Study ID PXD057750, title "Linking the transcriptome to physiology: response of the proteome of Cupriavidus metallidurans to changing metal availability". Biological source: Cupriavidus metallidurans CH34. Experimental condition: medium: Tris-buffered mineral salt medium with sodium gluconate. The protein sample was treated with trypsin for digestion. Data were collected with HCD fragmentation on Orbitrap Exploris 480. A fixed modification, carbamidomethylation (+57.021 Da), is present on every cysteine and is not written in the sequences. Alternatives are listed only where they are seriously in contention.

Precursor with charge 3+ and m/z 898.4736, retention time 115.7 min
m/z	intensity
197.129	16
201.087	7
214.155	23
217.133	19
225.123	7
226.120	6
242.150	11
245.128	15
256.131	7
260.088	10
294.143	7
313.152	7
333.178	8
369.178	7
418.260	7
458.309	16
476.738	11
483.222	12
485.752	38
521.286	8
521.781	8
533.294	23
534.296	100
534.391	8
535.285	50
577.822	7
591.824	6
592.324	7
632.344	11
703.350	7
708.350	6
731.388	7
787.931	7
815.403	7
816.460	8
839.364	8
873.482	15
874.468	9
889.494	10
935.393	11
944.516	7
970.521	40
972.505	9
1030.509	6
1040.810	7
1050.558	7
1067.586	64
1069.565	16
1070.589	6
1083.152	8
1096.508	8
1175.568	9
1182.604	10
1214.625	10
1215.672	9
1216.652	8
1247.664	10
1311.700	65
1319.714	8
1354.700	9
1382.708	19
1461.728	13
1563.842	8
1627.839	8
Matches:
  AEPASGGRPISM[+15.9949]VLPFPPGGSVDIVAR, 0.90
Formula: C119H193N33O36S
Monoisotopic mass: 2692.4007 Da
Cleavage: one end was not made by the enzyme
Marked peaks: 201.087 (b2), 217.133 (int(PF-CO)), 245.128 (int(PF)), 256.131 (int(PAS)), 313.152 (int(PASG)), 369.178 (b4), 458.309 (y4), 534.296 (y11(2+)), 708.350 (b8-H2O), 731.388 (b15-H2O(2+)), 816.460 (y8), 873.482 (y9), 970.521 (y10), 1050.558 (y11-NH3), 1067.586 (y11), 1311.700 (y13), 1382.708 (b14)